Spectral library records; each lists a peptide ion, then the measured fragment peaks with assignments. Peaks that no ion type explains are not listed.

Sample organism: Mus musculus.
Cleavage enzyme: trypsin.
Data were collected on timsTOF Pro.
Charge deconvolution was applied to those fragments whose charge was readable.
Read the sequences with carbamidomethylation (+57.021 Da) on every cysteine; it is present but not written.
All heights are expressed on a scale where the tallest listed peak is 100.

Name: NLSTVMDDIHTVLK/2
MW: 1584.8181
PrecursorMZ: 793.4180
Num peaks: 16
228.133 26 b2
398.204 51 b4-H2O
419.193 20 internal-STVM
597.372 85 y5
614.289 20 b11²⁺
636.336 13 y11²⁺
710.460 16 y6
761.336 33 b7
922.507 22 y8-H2O
940.517 44 y8
1053.534 21 y9-H2O
1071.552 100 y9
1153.604 18 y10-NH3
1170.608 18 y10
1271.679 53 y11
1358.688 22 y12
Probability: 99%

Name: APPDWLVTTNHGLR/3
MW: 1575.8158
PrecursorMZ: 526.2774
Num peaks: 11
345.222 44 y3
399.162 100 internal-PDW
399.715 27 y7²⁺
482.279 40 y4
590.319 33 y10-NH3²⁺
697.374 27 y6
704.870 52 y12²⁺
798.417 100 y7
879.468 49 y8-H2O
897.492 100 y8
1010.568 23 y9
Probability: 99%